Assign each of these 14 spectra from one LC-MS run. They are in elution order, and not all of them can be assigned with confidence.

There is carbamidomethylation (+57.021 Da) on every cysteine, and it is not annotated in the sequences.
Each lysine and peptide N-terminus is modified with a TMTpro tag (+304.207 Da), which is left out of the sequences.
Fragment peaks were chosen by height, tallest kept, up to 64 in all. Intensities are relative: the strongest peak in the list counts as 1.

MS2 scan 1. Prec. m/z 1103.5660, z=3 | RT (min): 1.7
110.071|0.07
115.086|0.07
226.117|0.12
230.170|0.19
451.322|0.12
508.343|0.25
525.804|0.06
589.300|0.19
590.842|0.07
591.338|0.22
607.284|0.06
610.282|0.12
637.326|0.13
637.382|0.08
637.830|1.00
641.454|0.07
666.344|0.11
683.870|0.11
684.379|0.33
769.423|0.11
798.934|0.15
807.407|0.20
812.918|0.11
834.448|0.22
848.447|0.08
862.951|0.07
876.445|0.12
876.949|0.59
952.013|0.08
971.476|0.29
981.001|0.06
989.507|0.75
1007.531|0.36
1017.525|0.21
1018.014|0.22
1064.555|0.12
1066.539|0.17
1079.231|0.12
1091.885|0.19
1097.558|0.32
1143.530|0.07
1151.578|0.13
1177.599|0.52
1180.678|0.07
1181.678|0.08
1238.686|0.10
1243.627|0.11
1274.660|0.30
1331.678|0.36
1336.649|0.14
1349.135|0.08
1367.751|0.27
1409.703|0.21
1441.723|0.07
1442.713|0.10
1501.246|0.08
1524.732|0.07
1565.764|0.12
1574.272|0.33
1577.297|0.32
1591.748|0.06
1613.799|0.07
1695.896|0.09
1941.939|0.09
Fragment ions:
- 451.322: y1
- 508.343: y2
- 637.382: y3
- 1007.531: y7
- 1064.555: y8
- 1177.599: y9
- 589.300: y9²⁺
- 1274.660: y10
- 637.830: y10²⁺
- 1331.678: y11
- 666.344: y11²⁺
- 1613.799: y14
- 807.407: y14²⁺
- 1941.939: y18
- 971.476: y18²⁺
- 1409.703: y24²⁺
- 1181.678: b6
- 591.338: b6²⁺
- 1238.686: b7
- 1367.751: b8
- 684.379: b8²⁺
- 769.423: b10²⁺
- 812.918: b11²⁺
- 1695.896: b12
- 848.447: b12²⁺
- 876.949: b13²⁺
- 989.507: b15²⁺
- 1018.014: b16²⁺
- 1066.539: b17²⁺
- 1151.578: b19²⁺
- 1243.627: b21²⁺
- 1336.649: b23²⁺
- 1441.723: y12-H2O
- 1442.713: y12-NH3
- 981.001: b15-NH3²⁺
- 1097.558: parent-H2O³⁺
- 226.117: int. PQ
Proposed sequence: GESGNKGEP[Oxidation]GSAGPQGPP[Oxidation]GPSGEEGK - likely

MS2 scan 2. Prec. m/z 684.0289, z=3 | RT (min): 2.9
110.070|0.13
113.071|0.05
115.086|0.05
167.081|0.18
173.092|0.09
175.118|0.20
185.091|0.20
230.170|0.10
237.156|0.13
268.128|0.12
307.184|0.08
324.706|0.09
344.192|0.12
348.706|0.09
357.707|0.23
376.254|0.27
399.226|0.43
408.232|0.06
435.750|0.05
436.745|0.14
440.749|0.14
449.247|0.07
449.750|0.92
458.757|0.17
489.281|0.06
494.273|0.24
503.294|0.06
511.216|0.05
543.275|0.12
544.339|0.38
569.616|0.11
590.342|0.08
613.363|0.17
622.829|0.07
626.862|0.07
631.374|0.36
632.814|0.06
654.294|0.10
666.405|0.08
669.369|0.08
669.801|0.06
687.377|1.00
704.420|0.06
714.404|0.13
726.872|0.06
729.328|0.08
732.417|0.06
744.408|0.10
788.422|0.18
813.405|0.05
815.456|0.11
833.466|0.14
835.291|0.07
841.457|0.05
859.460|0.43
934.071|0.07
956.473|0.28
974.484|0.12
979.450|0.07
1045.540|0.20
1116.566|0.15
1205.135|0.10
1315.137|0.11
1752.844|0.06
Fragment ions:
- 175.118: y1
- 503.294: y5
- 687.377: y7
- 344.192: y7²⁺
- 788.422: y8
- 859.460: y9
- 974.484: y10
- 1045.540: y11
- 1116.566: y12
- 376.254: b1
- 544.339: b3
- 631.374: b4
- 732.417: b5
- 833.466: b6
- 669.369: y7-H2O
- 841.457: y9-H2O
- 956.473: y10-H2O
- 613.363: b4-H2O
- 714.404: b5-H2O
- 815.456: b6-H2O
- 704.420: a5
- 167.081: int. PS-H2O
- 173.092: int. TA
- 185.091: int. PS
Proposed sequence: APASTTTAADATPSGSLAR - confident
Elemental formula: C79[13C]7H145N23[15N]2O32
Mass error: -0.7 ppm
Intensity explained: 50%
Backbone bonds with an ion: 13 of 18
Protein: Coronin-1B (CORO1B, Q9BR76)

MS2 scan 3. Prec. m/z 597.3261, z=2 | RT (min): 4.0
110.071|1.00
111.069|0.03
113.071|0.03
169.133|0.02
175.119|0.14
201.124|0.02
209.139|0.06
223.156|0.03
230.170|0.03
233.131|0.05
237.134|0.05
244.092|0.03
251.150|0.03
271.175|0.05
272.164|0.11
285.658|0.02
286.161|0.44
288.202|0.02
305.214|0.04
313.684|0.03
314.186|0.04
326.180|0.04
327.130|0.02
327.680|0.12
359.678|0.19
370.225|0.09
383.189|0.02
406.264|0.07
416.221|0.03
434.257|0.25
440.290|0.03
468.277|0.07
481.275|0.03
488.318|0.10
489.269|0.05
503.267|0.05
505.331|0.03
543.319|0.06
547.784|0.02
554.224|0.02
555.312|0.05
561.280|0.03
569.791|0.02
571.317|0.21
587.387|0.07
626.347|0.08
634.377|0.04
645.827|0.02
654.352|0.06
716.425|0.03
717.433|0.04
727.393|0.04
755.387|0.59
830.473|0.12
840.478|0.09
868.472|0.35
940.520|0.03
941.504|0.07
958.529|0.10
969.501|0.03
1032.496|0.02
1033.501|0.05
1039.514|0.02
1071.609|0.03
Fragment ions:
- 326.180: y3
- 468.277: b1
- 555.312: b2
- 626.347: b3
- 755.387: b4
- 868.472: b5
- 503.267: b6²⁺
- 727.393: a4
- 840.478: a5
- 110.071: immonium H
- 305.214: cleaved tag
Proposed sequence: YSAELHVA - confident
Elemental formula: C48[13C]7H85N11[15N]2O16
Mass error: -3.0 ppm
Intensity explained: 42%
Backbone bonds with an ion: 6 of 7
Protein: Carbonic anhydrase 1 (CA1, P00915)

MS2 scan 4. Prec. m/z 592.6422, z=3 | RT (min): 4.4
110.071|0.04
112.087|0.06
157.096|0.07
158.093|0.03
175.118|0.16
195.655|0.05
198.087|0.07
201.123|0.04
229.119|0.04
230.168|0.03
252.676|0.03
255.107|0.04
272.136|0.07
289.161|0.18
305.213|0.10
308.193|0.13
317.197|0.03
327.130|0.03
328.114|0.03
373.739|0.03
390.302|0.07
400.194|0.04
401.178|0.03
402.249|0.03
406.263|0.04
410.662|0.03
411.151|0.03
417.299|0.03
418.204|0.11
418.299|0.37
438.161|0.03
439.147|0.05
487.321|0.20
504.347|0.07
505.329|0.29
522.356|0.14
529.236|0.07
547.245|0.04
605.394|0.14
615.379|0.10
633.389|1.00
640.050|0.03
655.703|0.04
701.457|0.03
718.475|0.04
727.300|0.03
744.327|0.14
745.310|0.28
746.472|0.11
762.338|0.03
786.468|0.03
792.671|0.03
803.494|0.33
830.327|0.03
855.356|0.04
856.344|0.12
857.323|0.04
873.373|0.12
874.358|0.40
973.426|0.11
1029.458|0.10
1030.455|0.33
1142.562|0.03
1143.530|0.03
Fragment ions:
- 175.118: y1
- 289.161: y2
- 418.204: y3
- 547.245: y4
- 745.310: y6
- 874.358: y7
- 973.426: y8
- 1030.455: y9
- 1143.530: y10
- 418.299: b1
- 505.329: b2
- 633.389: b3
- 746.472: b4
- 803.494: b5
- 158.093: y1-NH3
- 272.136: y2-NH3
- 400.194: y3-H2O
- 401.178: y3-NH3
- 529.236: y4-H2O
- 727.300: y6-H2O
- 856.344: y7-H2O
- 857.323: y7-NH3
- 487.321: b2-H2O
- 615.379: b3-H2O
- 786.468: b5-NH3
- 390.302: a1
- 605.394: a3
- 718.475: a4
- 157.096: int. GV
- 201.123: int. VE-CO
- 229.119: int. VE
- 328.114: int. EN[Ammonia-loss]T
- 112.087: immonium R-NH3
- 305.213: cleaved tag
Proposed sequence: LSQIGVEN[Ammonia-loss]TEENR - likely

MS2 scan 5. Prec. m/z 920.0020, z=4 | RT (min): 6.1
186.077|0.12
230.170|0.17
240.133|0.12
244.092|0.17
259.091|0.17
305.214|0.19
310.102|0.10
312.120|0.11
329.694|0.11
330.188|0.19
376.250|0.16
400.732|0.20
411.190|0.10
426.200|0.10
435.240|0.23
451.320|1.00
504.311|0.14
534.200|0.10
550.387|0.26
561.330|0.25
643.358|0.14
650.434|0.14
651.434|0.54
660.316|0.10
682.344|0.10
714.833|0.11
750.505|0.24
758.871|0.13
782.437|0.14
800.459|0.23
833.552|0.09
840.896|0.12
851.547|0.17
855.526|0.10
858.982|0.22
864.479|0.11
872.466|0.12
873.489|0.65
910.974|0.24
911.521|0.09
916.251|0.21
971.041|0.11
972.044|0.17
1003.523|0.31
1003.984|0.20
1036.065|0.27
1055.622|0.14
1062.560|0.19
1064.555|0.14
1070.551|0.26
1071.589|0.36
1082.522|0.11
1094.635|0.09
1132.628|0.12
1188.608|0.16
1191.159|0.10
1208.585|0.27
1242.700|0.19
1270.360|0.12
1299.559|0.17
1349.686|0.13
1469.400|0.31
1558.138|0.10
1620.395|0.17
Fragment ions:
- 451.320: y1
- 550.387: y2
- 651.434: y3
- 750.505: y4
- 851.547: y5
- 1094.635: y7
- 376.250: b1
- 504.311: b2
- 561.330: b3
- 800.459: b6
- 873.489: b12²⁺
- 1036.065: b15²⁺
- 1071.589: b16²⁺
- 1191.159: b19²⁺
- 1349.686: b22²⁺
- 833.552: y5-H2O
- 782.437: b6-H2O
- 1070.551: b9-NH3
- 864.479: b12-H2O²⁺
- 240.133: int. PAA
- 244.092: int. DQ
- 259.091: int. EE
- 855.526: int. PKPVE
- 305.214: cleaved tag
Proposed sequence: AQGPAASAEEPKPVEAPAAN[Deamidated]SDQTVTVK - probable
Elemental formula: C141[13C]21H265N35[15N]6O54
Mass error: +0.3 ppm
Intensity explained: 49%
Backbone bonds with an ion: 15 of 27
Protein: Brain acid soluble protein 1 (BASP1, P80723)

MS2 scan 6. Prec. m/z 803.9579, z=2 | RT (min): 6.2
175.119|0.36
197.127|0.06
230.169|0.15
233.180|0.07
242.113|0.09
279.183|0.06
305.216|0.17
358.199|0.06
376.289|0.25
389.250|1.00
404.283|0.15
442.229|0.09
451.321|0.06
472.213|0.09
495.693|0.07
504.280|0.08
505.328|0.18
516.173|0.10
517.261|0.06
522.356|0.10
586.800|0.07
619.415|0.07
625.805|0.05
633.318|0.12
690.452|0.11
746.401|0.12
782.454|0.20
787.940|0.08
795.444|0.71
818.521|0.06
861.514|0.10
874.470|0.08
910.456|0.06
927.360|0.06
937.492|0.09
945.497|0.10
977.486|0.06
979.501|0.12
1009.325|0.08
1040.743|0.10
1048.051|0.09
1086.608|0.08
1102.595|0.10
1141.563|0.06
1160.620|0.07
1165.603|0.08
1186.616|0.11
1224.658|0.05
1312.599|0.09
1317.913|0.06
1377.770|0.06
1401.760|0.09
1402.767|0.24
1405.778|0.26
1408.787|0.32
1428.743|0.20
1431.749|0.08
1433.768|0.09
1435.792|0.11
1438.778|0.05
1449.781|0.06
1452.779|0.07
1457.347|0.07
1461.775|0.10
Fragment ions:
- 175.119: y1
- 389.250: y3
- 504.280: y4
- 633.318: y5
- 746.401: y6
- 1102.595: y9
- 404.283: b1
- 505.328: b2
- 861.514: b5
- 1186.616: y10-NH3
- 1086.608: b7-NH3
- 376.289: a1
- 795.444: parent-NH3²⁺
- 305.216: cleaved tag
Proposed sequence: VTRAQ[Deamidated]IEDTLR - probable
Elemental formula: C62[13C]7H120N18[15N]2O23
Mass error: +0.1 ppm
Intensity explained: 42%
Backbone bonds with an ion: 7 of 10
Protein: Coiled-coil domain-containing protein 124 (CCDC124, Q96CT7)

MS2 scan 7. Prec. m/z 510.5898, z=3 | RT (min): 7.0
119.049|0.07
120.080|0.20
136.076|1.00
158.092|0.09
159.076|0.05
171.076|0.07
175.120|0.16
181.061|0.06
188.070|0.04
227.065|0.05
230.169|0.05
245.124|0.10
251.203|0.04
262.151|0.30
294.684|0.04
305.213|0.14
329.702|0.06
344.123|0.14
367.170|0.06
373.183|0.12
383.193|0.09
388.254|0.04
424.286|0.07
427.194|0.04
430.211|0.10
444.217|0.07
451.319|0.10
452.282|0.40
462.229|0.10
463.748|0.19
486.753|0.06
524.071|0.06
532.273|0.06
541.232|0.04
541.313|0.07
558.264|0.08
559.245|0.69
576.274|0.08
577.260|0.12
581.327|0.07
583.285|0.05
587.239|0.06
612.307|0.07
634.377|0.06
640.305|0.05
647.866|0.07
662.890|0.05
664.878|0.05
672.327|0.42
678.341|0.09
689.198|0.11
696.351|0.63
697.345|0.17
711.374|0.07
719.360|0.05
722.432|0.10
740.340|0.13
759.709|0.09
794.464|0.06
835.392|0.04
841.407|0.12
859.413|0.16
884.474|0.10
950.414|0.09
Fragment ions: none made
Proposed sequence: unknown

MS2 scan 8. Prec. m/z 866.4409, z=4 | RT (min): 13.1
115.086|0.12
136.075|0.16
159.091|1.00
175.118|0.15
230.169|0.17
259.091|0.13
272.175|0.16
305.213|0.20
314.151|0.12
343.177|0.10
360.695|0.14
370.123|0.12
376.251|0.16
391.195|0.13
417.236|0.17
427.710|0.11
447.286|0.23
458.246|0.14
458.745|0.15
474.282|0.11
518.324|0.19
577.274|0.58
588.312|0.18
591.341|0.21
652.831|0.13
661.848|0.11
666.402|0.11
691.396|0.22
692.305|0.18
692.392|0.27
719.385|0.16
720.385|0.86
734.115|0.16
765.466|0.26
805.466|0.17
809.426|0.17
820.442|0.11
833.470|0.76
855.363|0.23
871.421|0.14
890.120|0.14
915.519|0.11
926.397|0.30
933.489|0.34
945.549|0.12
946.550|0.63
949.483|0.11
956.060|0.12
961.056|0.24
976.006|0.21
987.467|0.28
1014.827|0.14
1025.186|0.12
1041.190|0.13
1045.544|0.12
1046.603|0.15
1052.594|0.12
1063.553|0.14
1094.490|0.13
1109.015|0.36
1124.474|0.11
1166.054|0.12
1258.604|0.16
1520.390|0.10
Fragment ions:
- 175.118: y1
- 391.195: y3
- 577.274: y4
- 692.305: y5
- 855.363: y6
- 926.397: y7
- 987.467: y13²⁺
- 1109.015: y15²⁺
- 1258.604: y17²⁺
- 376.251: b1
- 591.341: b3
- 720.385: b4
- 833.470: b5
- 946.550: b6
- 961.056: b11²⁺
- 692.392: a4
- 259.091: int. EE
- 691.396: int. EKE
- 820.442: int. EKEE
- 136.075: immonium Y
- 159.091: immonium W
- 305.213: cleaved tag
Proposed sequence: ATNELIWLNEKEEEEVAYDWSER at M+1 - confident
Elemental formula: C142[13C]14H235N33[15N]4O51
Intensity explained: 54%
Backbone bonds with an ion: 14 of 22
Protein: Dystonin (DST, Q03001)

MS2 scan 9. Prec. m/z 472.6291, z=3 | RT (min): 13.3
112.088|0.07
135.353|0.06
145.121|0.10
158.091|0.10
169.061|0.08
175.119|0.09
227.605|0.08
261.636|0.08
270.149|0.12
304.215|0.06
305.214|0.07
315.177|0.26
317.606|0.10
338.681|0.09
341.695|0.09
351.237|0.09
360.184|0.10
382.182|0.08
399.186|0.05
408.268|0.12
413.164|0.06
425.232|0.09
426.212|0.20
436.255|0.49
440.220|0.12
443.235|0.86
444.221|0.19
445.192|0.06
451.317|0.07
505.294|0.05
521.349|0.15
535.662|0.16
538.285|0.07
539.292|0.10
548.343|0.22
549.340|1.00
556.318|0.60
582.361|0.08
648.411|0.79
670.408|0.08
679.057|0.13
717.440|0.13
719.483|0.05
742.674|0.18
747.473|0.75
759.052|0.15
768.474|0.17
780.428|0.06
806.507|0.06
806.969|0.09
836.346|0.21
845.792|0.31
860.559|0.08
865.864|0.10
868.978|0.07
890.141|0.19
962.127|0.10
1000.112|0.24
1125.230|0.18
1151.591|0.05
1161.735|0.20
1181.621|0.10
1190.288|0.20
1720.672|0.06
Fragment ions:
- 175.119: y1
- 315.177: y3
- 158.091: y3²⁺
- 443.235: y4
- 556.318: y5
- 768.474: y7
- 436.255: b1
- 549.340: b2
- 648.411: b3
- 747.473: b4
- 860.559: b5
- 425.232: y4-H2O
- 426.212: y4-NH3
- 539.292: y5-NH3
- 270.149: y5-NH3²⁺
- 521.349: a2
- 719.483: a4
- 112.088: immonium R-NH3
- 305.214: cleaved tag
Proposed sequence: MLVVLLQGT[Dehydrated]R - probable
Elemental formula: C58[13C]7H115N15[15N]2O15S
Mass error: -0.0 ppm
Intensity explained: 54%
Backbone bonds with an ion: 8 of 9
Protein: Annexin A6 (ANXA6, P08133)

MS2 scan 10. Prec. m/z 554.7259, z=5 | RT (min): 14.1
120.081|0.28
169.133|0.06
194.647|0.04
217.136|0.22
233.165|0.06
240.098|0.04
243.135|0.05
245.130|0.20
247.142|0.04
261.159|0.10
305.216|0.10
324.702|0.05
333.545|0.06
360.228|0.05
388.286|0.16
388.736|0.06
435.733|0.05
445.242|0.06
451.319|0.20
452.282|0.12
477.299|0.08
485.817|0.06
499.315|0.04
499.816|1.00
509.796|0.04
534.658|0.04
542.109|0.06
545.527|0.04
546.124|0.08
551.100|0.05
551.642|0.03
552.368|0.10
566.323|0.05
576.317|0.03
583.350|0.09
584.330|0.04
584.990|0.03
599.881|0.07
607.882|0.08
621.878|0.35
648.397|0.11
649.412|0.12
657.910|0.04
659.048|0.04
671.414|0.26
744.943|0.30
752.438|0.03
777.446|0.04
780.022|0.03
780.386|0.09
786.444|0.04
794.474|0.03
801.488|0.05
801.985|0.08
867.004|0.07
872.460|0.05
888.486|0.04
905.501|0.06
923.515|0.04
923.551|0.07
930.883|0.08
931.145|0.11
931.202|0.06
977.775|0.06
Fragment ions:
- 451.319: y1
- 552.368: y2
- 794.474: y4
- 923.515: y5
- 584.330: y7²⁺
- 452.282: b1
- 566.323: b2
- 499.816: b3²⁺
- 621.878: b5²⁺
- 671.414: b6²⁺
- 744.943: b7²⁺
- 801.488: b8²⁺
- 867.004: b9²⁺
- 923.551: b10²⁺
- 648.397: y3-H2O
- 324.702: y3-H2O²⁺
- 777.446: y4-NH3
- 388.736: y4-H2O²⁺
- 905.501: y5-H2O
- 509.796: y6-H2O²⁺
- 233.165: int. FL-CO
- 243.135: int. IE
- 245.130: int. PF
- 247.142: int. FV
- 261.159: int. FL
- 360.228: int. VFL
- 120.081: immonium F
- 305.216: cleaved tag
- 801.985: b8²⁺ M+1
Proposed sequence: FNKPFVFLMIEQNTK at M+1 - confident
Elemental formula: C112[13C]21H209N23[15N]6O31S
Intensity explained: 64%
Backbone bonds with an ion: 12 of 14
Protein: Alpha-1-antitrypsin (SERPINA1, P01009)

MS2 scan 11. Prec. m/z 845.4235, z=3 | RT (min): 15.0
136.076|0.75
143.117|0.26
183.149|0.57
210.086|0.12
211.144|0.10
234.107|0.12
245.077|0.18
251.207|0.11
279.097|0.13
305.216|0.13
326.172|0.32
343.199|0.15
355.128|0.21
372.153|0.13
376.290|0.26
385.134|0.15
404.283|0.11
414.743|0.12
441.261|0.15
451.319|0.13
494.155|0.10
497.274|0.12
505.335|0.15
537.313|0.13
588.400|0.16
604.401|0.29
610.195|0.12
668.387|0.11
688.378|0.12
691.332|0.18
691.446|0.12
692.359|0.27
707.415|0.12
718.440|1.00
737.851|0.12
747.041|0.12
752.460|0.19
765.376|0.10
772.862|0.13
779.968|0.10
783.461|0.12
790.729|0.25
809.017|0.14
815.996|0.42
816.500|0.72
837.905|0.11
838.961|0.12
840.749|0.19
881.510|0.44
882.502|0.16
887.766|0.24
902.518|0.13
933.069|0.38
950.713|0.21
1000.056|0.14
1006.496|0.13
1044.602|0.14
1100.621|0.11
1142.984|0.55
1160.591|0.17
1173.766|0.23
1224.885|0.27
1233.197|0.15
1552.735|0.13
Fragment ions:
- 404.283: b1
- 505.335: b2
- 604.401: b3
- 718.440: b4
- 881.510: b5
- 376.290: a1
- 326.172: int. PID
- 372.153: int. DQAG
- 136.076: immonium Y
- 305.216: cleaved tag
Proposed sequence: VTVNYYDEEGSIPIDQAGLF - possible

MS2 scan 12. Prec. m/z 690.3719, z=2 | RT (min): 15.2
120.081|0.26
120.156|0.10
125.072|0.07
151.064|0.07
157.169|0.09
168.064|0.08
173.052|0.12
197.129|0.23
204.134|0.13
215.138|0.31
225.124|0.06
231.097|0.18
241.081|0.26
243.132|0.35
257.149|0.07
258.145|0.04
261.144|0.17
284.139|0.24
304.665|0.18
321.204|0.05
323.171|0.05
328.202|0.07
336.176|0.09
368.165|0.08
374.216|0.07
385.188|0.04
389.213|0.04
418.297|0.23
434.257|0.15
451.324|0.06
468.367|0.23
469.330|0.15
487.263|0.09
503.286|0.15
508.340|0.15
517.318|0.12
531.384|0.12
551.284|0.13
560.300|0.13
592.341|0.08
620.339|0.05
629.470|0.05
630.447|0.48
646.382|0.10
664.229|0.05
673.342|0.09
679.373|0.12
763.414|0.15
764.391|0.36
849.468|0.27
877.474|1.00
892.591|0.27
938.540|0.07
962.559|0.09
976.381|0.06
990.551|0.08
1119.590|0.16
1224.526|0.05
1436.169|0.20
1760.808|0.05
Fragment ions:
- 261.144: y2
- 434.257: b1
- 620.339: b2
- 764.391: b4
- 877.474: b5
- 990.551: b6
- 1119.590: b7
- 243.132: y2-H2O
- 592.341: a2
- 679.373: a3
- 962.559: a6
- 258.145: int. SGL
Proposed sequence: EWSGLLEEL - confident
Elemental formula: C57[13C]7H99N11[15N]2O20
Mass error: -0.9 ppm
Intensity explained: 29%
Backbone bonds with an ion: 6 of 8
Protein: ATP-dependent 6-phosphofructokinase, platelet type (PFKP, Q01813)

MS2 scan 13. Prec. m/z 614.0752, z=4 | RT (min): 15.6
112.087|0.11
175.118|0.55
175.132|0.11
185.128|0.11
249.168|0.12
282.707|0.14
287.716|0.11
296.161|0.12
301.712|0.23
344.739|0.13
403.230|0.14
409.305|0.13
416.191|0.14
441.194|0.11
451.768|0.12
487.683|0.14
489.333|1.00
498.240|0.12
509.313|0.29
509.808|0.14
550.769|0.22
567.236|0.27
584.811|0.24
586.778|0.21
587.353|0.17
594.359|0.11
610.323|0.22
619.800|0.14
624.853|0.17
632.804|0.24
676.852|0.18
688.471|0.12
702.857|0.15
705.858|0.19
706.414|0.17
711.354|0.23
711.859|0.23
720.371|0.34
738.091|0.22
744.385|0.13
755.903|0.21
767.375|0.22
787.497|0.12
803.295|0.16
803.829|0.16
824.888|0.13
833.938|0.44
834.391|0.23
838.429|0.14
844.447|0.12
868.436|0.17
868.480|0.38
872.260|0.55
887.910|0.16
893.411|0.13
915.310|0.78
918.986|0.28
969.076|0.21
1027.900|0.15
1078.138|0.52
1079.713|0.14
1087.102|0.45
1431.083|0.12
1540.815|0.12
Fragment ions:
- 175.118: y1
- 403.230: y3
- 587.353: y5
- 844.447: y8
- 619.800: y12²⁺
- 711.859: y14²⁺
- 489.333: b2
- 787.497: b5
- 702.857: y14-H2O²⁺
- 767.375: y15-H2O²⁺
- 824.888: y16-H2O²⁺
- 112.087: immonium R-NH3
Proposed sequence: ALINADELASDVAGAEALLDR with a sodium ion in place of a proton (+21.982 Da) (unlocalised) - possible

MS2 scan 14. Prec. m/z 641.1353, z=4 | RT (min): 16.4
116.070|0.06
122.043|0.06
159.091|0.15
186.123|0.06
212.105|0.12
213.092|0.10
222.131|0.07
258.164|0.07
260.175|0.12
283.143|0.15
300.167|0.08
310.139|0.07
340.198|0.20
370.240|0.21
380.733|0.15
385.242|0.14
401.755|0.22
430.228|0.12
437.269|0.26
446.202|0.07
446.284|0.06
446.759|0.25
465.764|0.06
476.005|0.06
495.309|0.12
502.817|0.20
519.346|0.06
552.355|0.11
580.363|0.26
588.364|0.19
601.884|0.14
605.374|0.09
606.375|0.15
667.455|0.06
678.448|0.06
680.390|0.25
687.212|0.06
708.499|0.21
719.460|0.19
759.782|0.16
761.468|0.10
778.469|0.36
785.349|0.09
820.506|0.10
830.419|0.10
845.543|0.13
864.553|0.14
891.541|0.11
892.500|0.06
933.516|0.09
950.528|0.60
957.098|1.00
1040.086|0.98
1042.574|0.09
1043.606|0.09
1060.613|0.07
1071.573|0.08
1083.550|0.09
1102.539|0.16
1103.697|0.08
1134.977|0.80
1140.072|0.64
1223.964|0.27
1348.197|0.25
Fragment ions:
- 580.363: y2
- 778.469: y4
- 892.500: y5
- 446.759: y5²⁺
- 1060.613: y7
- 680.390: y9²⁺
- 519.346: b2
- 606.375: b3
- 719.460: b4
- 820.506: b5
- 891.541: b6
- 1103.697: b8
- 380.733: y4-H2O²⁺
- 1042.574: y7-H2O
- 588.364: b3-H2O
- 385.242: int. TALV
- 159.091: immonium W
Proposed sequence: LTSITALVVWLPANPTEK - confident
Elemental formula: C107[13C]14H199N23[15N]4O32
Mass error: -0.2 ppm
Intensity explained: 23%
Backbone bonds with an ion: 11 of 17
Protein: Microtubule-associated protein 1A (MAP1A, P78559)

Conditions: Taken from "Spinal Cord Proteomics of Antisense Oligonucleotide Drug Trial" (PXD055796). Derived from Homo sapiens. Sample conditions: run type: fraction series; material: spinal cord tissue; extract: high-pH reversed-phase peptide fraction; fraction: 60. The proteins were cleaved with trypsin. Instrument: Orbitrap Astral, HCD.